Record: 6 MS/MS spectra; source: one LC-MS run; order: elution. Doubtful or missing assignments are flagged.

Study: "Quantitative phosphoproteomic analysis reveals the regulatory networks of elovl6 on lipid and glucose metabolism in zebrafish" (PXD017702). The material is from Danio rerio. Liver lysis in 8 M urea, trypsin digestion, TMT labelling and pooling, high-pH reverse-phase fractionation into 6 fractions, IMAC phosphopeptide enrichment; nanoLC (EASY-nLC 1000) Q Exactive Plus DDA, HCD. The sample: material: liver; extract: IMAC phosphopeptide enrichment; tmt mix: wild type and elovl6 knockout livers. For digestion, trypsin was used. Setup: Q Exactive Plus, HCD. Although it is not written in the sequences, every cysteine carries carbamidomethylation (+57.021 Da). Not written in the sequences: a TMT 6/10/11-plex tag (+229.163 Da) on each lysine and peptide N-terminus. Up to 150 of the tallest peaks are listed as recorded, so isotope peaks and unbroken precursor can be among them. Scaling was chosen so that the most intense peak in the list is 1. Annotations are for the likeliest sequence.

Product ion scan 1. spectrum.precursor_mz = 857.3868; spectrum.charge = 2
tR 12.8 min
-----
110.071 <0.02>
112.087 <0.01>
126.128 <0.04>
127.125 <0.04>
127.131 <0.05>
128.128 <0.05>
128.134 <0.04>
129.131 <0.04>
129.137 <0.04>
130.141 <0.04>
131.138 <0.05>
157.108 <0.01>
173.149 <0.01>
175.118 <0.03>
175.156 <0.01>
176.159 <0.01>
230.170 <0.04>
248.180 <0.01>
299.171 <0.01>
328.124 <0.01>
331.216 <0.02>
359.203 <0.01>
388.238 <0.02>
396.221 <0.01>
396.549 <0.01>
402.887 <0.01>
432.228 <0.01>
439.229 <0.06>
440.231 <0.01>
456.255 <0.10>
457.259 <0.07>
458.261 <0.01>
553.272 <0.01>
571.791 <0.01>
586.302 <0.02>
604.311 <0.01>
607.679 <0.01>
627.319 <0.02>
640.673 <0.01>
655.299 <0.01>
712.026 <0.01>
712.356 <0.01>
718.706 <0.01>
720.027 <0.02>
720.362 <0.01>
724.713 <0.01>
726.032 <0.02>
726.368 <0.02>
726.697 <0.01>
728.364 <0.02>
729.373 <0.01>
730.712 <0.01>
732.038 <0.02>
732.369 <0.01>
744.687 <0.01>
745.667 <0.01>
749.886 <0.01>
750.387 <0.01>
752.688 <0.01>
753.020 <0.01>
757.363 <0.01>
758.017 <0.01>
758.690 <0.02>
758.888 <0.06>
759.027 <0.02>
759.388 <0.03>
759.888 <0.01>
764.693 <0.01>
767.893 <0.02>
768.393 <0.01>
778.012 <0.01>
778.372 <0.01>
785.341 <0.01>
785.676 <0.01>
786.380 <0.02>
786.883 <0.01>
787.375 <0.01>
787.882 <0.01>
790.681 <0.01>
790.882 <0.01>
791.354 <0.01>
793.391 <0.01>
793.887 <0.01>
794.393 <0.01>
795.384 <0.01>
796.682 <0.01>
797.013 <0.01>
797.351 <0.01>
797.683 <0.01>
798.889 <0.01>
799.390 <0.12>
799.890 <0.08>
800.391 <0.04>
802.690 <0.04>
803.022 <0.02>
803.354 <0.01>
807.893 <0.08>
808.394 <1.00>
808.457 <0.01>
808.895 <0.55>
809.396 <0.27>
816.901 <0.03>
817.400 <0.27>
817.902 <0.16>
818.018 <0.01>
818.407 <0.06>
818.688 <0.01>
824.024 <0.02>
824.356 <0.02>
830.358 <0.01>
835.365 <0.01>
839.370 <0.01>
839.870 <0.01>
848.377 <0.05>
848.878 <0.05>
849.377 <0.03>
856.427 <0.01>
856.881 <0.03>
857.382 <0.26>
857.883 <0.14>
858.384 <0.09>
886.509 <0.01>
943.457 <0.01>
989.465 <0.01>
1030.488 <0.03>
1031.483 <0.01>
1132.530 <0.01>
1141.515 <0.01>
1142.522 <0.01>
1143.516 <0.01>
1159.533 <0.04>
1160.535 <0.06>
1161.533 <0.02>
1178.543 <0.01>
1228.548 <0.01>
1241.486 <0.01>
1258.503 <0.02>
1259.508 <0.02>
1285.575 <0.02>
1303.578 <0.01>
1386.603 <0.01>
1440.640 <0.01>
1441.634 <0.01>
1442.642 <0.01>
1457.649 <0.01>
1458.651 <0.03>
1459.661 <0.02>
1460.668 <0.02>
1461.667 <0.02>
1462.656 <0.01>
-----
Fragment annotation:
* 175.118 = y1
* 359.203 = y3
* 456.255 = y4
* 627.319 = y6
* 728.364 = y7
* 943.457 = y9
* 1030.488 = y10
* 1159.533 = y11
* 331.216 = b1
* 388.238 = b2
* 1258.503 = b10
* 157.108 = y1-H2O
* 439.229 = y4-NH3
* 553.272 = y5-NH3
* 1141.515 = y11-H2O
* 1228.548 = y12-H3PO4
* 1285.575 = y13-H3PO4
* 586.302 = b4-H3PO4
* 989.465 = b8-H3PO4
* 1160.535 = b10-H3PO4
* 1241.486 = b10-NH3
* 808.394 = precursor-H3PO4(2+)
* 848.377 = precursor-H2O(2+)
* 857.382 = precursor(2+)
* 112.087 = Imm-R-NH3
* 230.170 = tag ion
* 126.128 = reporter
* 127.125 = reporter
* 127.131 = reporter
* 128.128 = reporter
* 128.134 = reporter
* 129.131 = reporter
* 129.137 = reporter
* 130.141 = reporter
* 131.138 = reporter
* 440.231 = y4-NH3 13C
* 729.373 = y7 13C
* 808.895 = precursor-H3PO4(2+) 13C
* 809.396 = precursor-H3PO4(2+) 13C2
* 848.878 = precursor-H2O(2+) 13C
* 849.377 = precursor-H2O(2+) 13C2
* 857.883 = precursor(2+) 13C
* 858.384 = precursor(2+) 13C2
* 1031.483 = y10 13C
* 1142.522 = y11-H2O 13C
* 1143.516 = y11-H2O 13C2
* 1161.533 = b10-H3PO4 13C
* 1259.508 = b10 13C
Rank 1: TGS(+79.97)ESSQTGNPPSR
Certainty: confident
Not ruled out: n/a

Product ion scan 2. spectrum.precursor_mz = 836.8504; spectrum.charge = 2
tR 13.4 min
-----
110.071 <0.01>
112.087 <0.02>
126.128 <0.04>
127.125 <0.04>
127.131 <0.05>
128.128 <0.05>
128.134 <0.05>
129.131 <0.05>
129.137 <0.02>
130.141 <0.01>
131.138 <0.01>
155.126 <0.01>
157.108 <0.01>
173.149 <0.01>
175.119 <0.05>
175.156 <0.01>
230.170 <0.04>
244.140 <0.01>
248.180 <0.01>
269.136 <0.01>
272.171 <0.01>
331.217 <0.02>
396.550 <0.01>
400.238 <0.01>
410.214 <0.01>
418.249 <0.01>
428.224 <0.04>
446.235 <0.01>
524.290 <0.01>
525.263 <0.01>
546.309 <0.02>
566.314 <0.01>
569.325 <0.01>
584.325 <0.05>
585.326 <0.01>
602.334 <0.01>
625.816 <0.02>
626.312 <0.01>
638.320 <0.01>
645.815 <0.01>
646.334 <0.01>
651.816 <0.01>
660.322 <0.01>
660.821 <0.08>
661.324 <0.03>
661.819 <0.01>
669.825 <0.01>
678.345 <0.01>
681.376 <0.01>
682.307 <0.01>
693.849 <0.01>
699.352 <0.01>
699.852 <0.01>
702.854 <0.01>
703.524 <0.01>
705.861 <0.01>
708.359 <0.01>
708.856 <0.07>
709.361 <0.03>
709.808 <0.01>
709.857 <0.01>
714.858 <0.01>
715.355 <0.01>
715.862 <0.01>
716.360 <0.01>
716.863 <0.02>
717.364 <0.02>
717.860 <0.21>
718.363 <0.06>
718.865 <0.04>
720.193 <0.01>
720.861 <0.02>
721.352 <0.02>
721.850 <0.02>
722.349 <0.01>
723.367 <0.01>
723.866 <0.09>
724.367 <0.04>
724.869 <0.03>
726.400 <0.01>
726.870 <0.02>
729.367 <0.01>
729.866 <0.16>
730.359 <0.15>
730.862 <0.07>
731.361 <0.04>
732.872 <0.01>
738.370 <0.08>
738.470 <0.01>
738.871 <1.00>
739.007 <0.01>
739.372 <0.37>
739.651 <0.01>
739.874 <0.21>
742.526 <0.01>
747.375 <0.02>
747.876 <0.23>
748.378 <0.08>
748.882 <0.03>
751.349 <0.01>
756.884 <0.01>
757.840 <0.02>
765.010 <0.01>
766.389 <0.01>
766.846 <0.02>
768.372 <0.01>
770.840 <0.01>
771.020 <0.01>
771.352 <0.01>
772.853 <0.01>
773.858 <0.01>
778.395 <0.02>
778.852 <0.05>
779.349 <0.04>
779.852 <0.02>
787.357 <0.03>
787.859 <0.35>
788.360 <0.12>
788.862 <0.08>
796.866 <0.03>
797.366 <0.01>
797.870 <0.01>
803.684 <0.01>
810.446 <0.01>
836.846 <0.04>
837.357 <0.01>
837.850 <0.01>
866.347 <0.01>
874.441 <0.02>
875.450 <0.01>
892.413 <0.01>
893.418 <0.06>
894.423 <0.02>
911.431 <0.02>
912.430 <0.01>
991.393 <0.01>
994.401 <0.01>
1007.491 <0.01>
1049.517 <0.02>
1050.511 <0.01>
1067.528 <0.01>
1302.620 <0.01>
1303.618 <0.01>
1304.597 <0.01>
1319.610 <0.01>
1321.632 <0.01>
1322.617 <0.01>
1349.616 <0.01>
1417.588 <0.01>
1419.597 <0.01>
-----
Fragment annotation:
* 175.119 = y1
* 682.307 = y5
* 331.217 = b1
* 418.249 = b2
* 546.309 = b3
* 991.393 = b6
* 157.108 = y1-H2O
* 244.140 = y2-H3PO4
* 428.224 = y4-H3PO4
* 584.325 = y5-H3PO4
* 699.352 = y6-H3PO4
* 866.347 = y7-H3PO4
* 400.238 = b2-H2O
* 778.395 = b5-H3PO4
* 893.418 = b6-H3PO4
* 1049.517 = b7-H3PO4
* 525.263 = b7-H3PO4(2+)
* 787.859 = precursor-H3PO4(2+)
* 836.846 = precursor(2+)
* 112.087 = Imm-R-NH3
* 230.170 = tag ion
* 126.128 = reporter
* 127.125 = reporter
* 127.131 = reporter
* 128.128 = reporter
* 128.134 = reporter
* 129.131 = reporter
* 129.137 = reporter
* 130.141 = reporter
* 131.138 = reporter
* 585.326 = y5-H3PO4 13C
* 788.360 = precursor-H3PO4(2+) 13C
* 788.862 = precursor-H3PO4(2+) 13C2
* 894.423 = b6-H3PO4 13C
Rank 1: TSQYS(+79.97)DRPSS(+79.97)R
Certainty: possible
Not ruled out: TSQYS(+79.97)DRPS(+79.97)SR - possible
Too few site-determining ions to place the modification firmly.

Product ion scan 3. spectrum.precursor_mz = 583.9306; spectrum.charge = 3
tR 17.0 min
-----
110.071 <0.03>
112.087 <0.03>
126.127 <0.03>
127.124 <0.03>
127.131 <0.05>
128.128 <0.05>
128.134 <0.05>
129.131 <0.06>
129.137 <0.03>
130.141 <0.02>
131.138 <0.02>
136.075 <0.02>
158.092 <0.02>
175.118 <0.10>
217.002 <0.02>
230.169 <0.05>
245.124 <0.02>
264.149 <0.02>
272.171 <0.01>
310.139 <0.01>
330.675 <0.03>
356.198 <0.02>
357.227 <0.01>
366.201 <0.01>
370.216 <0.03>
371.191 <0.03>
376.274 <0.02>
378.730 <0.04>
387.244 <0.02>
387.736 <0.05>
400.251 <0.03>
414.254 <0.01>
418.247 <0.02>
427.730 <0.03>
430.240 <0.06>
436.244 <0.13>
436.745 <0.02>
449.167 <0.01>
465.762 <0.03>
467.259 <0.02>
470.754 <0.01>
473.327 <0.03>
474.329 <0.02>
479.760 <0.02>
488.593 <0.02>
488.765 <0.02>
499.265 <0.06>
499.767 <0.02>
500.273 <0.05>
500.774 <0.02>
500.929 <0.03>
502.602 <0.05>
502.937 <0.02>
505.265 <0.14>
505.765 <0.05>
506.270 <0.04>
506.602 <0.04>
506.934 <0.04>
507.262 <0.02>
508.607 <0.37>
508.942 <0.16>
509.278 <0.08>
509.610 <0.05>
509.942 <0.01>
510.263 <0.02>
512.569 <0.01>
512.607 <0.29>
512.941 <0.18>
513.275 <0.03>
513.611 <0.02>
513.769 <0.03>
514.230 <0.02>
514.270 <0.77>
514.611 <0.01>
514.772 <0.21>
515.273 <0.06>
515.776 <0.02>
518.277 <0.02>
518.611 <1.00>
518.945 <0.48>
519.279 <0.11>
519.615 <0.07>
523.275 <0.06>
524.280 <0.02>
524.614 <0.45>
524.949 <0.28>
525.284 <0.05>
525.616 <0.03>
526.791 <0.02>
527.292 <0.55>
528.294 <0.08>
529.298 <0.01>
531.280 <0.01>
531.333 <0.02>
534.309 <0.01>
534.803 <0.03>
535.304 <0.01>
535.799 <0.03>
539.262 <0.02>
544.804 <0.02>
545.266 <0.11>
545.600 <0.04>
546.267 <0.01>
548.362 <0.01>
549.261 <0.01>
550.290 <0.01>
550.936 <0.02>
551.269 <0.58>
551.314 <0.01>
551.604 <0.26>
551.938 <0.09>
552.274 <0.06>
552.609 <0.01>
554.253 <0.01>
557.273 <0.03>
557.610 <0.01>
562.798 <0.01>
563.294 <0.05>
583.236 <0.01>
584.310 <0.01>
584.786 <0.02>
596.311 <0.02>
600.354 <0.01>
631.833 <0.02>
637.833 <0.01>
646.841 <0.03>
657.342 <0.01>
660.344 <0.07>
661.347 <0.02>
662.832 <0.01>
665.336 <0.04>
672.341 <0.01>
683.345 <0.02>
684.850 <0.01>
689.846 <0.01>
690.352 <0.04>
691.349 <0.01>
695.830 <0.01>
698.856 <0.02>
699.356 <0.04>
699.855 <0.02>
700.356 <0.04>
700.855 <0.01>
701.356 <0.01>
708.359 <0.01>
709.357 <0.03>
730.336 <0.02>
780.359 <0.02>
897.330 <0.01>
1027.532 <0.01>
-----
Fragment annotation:
* 175.118 = y1
* 430.240 = y4
* 527.292 = y5
* 264.149 = y5(2+)
* 418.247 = b2
* 531.333 = b3
* 158.092 = y1-NH3
* 245.124 = y2-NH3
* 510.263 = y5-NH3
* 596.311 = y6-H3PO4
* 683.345 = y7-H3PO4
* 600.354 = b4-H3PO4
* 378.730 = b5-H3PO4(2+)
* 436.244 = b6-H3PO4(2+)
* 479.760 = b7-H3PO4(2+)
* 695.830 = b11-H3PO4(2+)
* 551.269 = precursor-H3PO4(3+)
* 112.087 = Imm-R-NH3
* 230.169 = tag ion
* 126.127 = reporter
* 127.124 = reporter
* 127.131 = reporter
* 128.128 = reporter
* 128.134 = reporter
* 129.131 = reporter
* 129.137 = reporter
* 130.141 = reporter
* 131.138 = reporter
* 436.745 = b6-H3PO4(2+) 13C
* 528.294 = y5 13C
* 529.298 = y5 13C2
* 551.604 = precursor-H3PO4(3+) 13C
* 551.938 = precursor-H3PO4(3+) 13C2
* 552.274 = precursor-H3PO4(3+) 13C3
Rank 1: STLS(+79.97)RDSS(+79.97)PPASR
Certainty: probable
Not ruled out: n/a

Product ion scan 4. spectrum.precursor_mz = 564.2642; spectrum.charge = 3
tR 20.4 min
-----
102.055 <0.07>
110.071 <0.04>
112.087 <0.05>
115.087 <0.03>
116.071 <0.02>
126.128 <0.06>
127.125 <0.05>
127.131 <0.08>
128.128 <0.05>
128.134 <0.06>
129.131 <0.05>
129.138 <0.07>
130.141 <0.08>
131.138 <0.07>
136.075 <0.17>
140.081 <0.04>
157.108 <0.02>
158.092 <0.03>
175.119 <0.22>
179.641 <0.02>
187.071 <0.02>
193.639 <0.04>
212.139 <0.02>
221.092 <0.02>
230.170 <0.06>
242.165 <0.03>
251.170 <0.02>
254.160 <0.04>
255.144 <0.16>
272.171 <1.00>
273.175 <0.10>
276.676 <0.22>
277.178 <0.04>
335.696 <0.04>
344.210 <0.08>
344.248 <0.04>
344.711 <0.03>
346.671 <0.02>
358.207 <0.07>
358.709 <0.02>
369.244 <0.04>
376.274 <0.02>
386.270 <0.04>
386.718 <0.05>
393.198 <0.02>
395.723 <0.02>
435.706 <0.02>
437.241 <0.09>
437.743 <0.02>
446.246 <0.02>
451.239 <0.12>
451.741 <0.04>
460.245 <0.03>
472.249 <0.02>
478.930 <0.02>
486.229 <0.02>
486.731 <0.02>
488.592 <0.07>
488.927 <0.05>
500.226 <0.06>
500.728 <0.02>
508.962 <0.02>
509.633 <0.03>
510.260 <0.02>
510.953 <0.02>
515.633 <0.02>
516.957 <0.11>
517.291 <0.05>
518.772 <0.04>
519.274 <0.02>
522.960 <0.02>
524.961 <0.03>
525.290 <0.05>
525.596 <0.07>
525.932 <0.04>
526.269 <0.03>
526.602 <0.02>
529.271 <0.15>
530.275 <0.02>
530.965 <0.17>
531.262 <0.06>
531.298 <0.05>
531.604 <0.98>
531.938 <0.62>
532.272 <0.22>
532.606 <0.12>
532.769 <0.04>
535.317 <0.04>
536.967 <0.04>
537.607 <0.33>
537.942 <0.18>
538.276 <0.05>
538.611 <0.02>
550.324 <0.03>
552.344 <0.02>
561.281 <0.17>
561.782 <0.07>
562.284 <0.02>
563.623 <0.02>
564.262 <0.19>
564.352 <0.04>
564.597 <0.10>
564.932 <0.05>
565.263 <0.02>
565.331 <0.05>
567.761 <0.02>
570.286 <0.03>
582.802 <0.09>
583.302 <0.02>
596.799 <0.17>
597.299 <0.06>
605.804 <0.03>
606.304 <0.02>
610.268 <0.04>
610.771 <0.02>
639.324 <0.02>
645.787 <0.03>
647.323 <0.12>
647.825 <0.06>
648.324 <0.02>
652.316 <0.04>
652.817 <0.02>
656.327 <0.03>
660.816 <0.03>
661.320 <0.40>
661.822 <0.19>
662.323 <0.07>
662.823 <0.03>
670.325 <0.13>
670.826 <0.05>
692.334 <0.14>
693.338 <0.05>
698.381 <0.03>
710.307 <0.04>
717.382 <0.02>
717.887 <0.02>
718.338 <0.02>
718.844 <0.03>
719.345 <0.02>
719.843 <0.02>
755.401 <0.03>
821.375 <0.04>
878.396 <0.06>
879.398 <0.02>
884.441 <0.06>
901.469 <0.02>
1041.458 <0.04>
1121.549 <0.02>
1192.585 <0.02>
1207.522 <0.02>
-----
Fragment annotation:
* 175.119 = y1
* 272.171 = y2
* 472.249 = y4
* 529.271 = y5
* 692.334 = y6
* 346.671 = y6(2+)
* 821.375 = y7
* 878.396 = y8
* 1041.458 = y9
* 386.270 = b1
* 193.639 = b1(2+)
* 242.165 = b2(2+)
* 435.706 = b5(2+)
* 500.226 = b6(2+)
* 610.268 = b8(2+)
* 645.787 = b9(2+)
* 710.307 = b10(2+)
* 157.108 = y1-H2O
* 158.092 = y1-NH3
* 254.160 = y2-H2O
* 255.144 = y2-NH3
* 552.344 = b3-H3PO4
* 276.676 = b3-H3PO4(2+)
* 358.207 = b4-H3PO4(2+)
* 386.718 = b5-H3PO4(2+)
* 901.469 = b6-H3PO4
* 451.239 = b6-H3PO4(2+)
* 1121.549 = b8-H3PO4
* 561.281 = b8-H3PO4(2+)
* 1192.585 = b9-H3PO4
* 596.799 = b9-H3PO4(2+)
* 661.320 = b10-H3PO4(2+)
* 531.604 = precursor-H3PO4(3+)
* 564.262 = precursor(3+)
* 187.071 = internal GE
* 221.092 = internal YG
* 102.055 = Imm-E
* 112.087 = Imm-R-NH3
* 136.075 = Imm-Y
* 230.170 = tag ion
* 126.128 = reporter
* 127.125 = reporter
* 127.131 = reporter
* 128.128 = reporter
* 128.134 = reporter
* 129.131 = reporter
* 129.138 = reporter
* 130.141 = reporter
* 131.138 = reporter
* 273.175 = y2 13C
* 277.178 = b3-H3PO4(2+) 13C
* 358.709 = b4-H3PO4(2+) 13C
* 451.741 = b6-H3PO4(2+) 13C
* 500.728 = b6(2+) 13C
* 530.275 = y5 13C
* 531.938 = precursor-H3PO4(3+) 13C
* 532.272 = precursor-H3PO4(3+) 13C2
* 532.606 = precursor-H3PO4(3+) 13C3
* 561.782 = b8-H3PO4(2+) 13C
* 562.284 = b8-H3PO4(2+) 13C2
* 564.597 = precursor(3+) 13C
* 564.932 = precursor(3+) 13C2
* 565.263 = precursor(3+) 13C3
* 597.299 = b9-H3PO4(2+) 13C
* 610.771 = b8(2+) 13C
* 661.822 = b10-H3PO4(2+) 13C
* 662.323 = b10-H3PO4(2+) 13C2
* 662.823 = b10-H3PO4(2+) 13C3
* 693.338 = y6 13C
* 879.398 = y8 13C
Rank 1: RPS(+79.97)YGEYGAEPR
Certainty: confident
Not ruled out: n/a

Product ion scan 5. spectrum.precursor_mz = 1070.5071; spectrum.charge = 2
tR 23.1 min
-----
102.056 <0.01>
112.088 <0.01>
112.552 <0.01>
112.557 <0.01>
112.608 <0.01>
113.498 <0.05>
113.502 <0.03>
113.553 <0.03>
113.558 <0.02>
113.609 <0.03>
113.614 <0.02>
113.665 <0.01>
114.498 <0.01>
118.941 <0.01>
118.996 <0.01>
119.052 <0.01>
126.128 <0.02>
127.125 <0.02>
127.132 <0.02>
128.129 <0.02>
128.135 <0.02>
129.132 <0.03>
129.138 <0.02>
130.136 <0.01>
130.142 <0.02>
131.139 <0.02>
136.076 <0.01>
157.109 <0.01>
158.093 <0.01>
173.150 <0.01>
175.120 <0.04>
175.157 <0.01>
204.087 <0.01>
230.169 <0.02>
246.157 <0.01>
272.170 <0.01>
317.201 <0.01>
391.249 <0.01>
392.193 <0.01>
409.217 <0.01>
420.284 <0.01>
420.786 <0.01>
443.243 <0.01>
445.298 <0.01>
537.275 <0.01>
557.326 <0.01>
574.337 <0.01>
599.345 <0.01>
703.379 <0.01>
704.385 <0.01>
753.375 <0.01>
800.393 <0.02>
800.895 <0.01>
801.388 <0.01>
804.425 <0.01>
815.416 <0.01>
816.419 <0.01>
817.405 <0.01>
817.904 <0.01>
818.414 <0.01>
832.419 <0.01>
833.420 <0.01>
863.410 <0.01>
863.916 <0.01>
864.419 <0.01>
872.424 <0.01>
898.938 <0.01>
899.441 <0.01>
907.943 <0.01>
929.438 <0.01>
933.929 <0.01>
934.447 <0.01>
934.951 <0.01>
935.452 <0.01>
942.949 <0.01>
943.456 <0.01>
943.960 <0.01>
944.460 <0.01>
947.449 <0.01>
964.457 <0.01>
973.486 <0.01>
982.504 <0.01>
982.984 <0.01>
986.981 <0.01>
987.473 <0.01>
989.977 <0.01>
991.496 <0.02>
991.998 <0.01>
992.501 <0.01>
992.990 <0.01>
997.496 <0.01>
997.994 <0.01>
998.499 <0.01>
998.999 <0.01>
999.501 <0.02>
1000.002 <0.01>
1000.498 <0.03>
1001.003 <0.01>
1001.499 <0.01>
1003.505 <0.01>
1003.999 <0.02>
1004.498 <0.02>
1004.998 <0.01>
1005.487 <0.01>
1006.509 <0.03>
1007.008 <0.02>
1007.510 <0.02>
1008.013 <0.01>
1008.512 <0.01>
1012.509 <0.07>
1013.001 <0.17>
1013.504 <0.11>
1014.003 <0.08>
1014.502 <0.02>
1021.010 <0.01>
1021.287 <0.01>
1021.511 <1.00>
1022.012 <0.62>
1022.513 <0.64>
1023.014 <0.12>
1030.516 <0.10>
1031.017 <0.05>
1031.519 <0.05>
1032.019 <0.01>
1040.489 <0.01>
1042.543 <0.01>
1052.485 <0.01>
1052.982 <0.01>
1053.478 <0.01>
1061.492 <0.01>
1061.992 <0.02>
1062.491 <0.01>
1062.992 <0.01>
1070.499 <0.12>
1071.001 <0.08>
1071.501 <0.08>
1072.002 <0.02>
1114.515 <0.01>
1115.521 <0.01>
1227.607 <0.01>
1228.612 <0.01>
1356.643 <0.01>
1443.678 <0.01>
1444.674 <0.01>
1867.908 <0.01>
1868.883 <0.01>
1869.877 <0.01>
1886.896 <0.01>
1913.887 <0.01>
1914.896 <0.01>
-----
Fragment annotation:
* 175.120 = y1
* 246.157 = y2
* 409.217 = y3
* 537.275 = y4
* 872.424 = y7
* 929.438 = y8
* 1000.498 = y9
* 1114.515 = y10
* 1227.607 = y11
* 1356.643 = y12
* 1443.678 = y13
* 800.393 = y14(2+)
* 317.201 = b1
* 157.109 = y1-H2O
* 158.093 = y1-NH3
* 392.193 = y3-NH3
* 863.410 = y16-H3PO4(2+)
* 443.243 = b3-H3PO4
* 599.345 = b4-H3PO4
* 815.416 = b6-H3PO4
* 1042.543 = b8-H3PO4
* 753.375 = b13-H3PO4(2+)
* 817.405 = b14-H3PO4(2+)
* 898.938 = b15-H3PO4(2+)
* 1867.908 = b16-H3PO4
* 934.447 = b16-H3PO4(2+)
* 1021.511 = precursor-H3PO4(2+)
* 1061.492 = precursor-H2O(2+)
* 1061.992 = precursor-NH3(2+)
* 1070.499 = precursor(2+)
* 102.056 = Imm-E
* 112.088 = Imm-R-NH3
* 136.076 = Imm-Y
* 230.169 = tag ion
* 126.128 = reporter
* 127.125 = reporter
* 127.132 = reporter
* 128.129 = reporter
* 128.135 = reporter
* 129.132 = reporter
* 129.138 = reporter
* 130.136 = reporter
* 130.142 = reporter
* 131.139 = reporter
* 800.895 = y14(2+) 13C
* 816.419 = b6-H3PO4 13C
* 817.904 = b14-H3PO4(2+) 13C
* 863.916 = y16-H3PO4(2+) 13C
* 864.419 = y16-H3PO4(2+) 13C2
* 899.441 = b15-H3PO4(2+) 13C
* 934.951 = b16-H3PO4(2+) 13C
* 935.452 = b16-H3PO4(2+) 13C2
* 1001.499 = y9 13C
* 1022.012 = precursor-H3PO4(2+) 13C
* 1022.513 = precursor-H3PO4(2+) 13C2
* 1023.014 = precursor-H3PO4(2+) 13C3
* 1062.491 = precursor-NH3(2+) 13C
* 1062.992 = precursor-NH3(2+) 13C2
* 1071.001 = precursor(2+) 13C
* 1071.501 = precursor(2+) 13C2
* 1072.002 = precursor(2+) 13C3
* 1115.521 = y10 13C
* 1228.612 = y11 13C
* 1444.674 = y13 13C
Rank 1: SGS(+79.97)RSEINAGATYQYAR
Certainty: unlikely
Not ruled out: S(+79.97)GSRSEINAGATYQYAR - unlikely; SGSRS(+79.97)EINAGATYQYAR - unlikely
Too few site-determining ions to place the modification firmly.

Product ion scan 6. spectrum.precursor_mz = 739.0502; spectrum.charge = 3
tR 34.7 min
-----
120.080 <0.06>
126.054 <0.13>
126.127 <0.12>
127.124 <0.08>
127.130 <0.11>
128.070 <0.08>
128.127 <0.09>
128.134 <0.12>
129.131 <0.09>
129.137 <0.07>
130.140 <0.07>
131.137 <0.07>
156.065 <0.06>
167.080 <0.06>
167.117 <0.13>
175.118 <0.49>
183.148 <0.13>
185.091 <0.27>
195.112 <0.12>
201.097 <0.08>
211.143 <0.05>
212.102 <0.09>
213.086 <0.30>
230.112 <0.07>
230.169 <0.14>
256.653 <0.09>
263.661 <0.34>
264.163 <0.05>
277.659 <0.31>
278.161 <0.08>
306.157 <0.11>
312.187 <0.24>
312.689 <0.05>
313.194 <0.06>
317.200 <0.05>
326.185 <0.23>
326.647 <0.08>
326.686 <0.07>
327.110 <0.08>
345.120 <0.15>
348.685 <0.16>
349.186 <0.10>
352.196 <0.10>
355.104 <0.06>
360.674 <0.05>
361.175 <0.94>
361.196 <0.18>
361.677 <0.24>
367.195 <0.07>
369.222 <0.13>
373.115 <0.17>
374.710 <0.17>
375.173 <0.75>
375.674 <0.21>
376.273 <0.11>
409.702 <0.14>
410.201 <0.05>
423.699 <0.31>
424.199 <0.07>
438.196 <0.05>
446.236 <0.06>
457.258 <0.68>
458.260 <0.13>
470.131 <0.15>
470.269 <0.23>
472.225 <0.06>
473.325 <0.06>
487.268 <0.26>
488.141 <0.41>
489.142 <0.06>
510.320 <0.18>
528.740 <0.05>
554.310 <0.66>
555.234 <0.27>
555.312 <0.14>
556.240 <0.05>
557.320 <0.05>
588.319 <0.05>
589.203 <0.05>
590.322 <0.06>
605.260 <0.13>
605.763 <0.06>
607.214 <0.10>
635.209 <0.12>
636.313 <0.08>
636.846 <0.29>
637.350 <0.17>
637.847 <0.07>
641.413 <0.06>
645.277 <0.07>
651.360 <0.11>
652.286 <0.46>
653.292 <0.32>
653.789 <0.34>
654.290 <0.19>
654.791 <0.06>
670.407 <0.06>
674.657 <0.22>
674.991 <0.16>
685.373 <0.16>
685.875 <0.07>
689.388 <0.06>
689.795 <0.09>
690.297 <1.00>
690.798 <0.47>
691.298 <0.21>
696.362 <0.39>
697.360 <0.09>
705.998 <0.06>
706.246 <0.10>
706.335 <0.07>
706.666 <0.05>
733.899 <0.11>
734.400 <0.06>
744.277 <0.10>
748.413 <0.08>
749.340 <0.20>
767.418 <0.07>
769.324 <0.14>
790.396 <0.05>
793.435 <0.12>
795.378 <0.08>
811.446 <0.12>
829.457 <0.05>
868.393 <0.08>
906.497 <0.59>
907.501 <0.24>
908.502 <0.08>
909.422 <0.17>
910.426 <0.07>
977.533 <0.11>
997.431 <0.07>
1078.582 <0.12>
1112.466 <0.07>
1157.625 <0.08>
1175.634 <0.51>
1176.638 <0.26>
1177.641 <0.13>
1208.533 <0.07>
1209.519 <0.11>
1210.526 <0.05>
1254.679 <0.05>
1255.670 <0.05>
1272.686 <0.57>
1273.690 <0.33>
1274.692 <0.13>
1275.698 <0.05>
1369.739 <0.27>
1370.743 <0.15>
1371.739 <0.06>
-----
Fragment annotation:
* 175.118 = y1
* 369.222 = y3
* 470.269 = y4
* 696.362 = y6
* 348.685 = y6(2+)
* 906.497 = y8
* 977.533 = y9
* 1078.582 = y10
* 1175.634 = y11
* 588.319 = y11(2+)
* 1272.686 = y12
* 636.846 = y12(2+)
* 1369.739 = y13
* 685.373 = y13(2+)
* 733.899 = y14(2+)
* 317.200 = b1
* 555.234 = b3
* 652.286 = b4
* 749.340 = b5
* 352.196 = y3-NH3
* 1157.625 = y11-H2O
* 1254.679 = y12-H2O
* 1255.670 = y12-NH3
* 457.258 = b3-H3PO4
* 554.310 = b4-H3PO4
* 651.360 = b5-H3PO4
* 748.413 = b6-H3PO4
* 367.195 = internal PPTA
* 230.169 = tag ion
* 126.127 = reporter
* 127.124 = reporter
* 127.130 = reporter
* 128.127 = reporter
* 128.134 = reporter
* 129.131 = reporter
* 129.137 = reporter
* 130.140 = reporter
* 131.137 = reporter
* 349.186 = y6(2+) 13C
* 458.260 = b3-H3PO4 13C
* 555.312 = b4-H3PO4 13C
* 556.240 = b3 13C
* 637.350 = y12(2+) 13C
* 637.847 = y12(2+) 13C2
* 653.292 = b4 13C
* 654.290 = b4 13C2
* 685.875 = y13(2+) 13C
* 697.360 = y6 13C
* 734.400 = y14(2+) 13C
* 907.501 = y8 13C
* 908.502 = y8 13C2
* 1176.638 = y11 13C
* 1177.641 = y11 13C2
* 1273.690 = y12 13C
* 1274.692 = y12 13C2
* 1275.698 = y12 13C3
* 1370.743 = y13 13C
* 1371.739 = y13 13C2
Rank 1: SGT(+79.97)PPPPPPTAPLPETPPR
Certainty: probable
Not ruled out: S(+79.97)GTPPPPPPTAPLPETPPR - unlikely
Too few site-determining ions to place the modification firmly.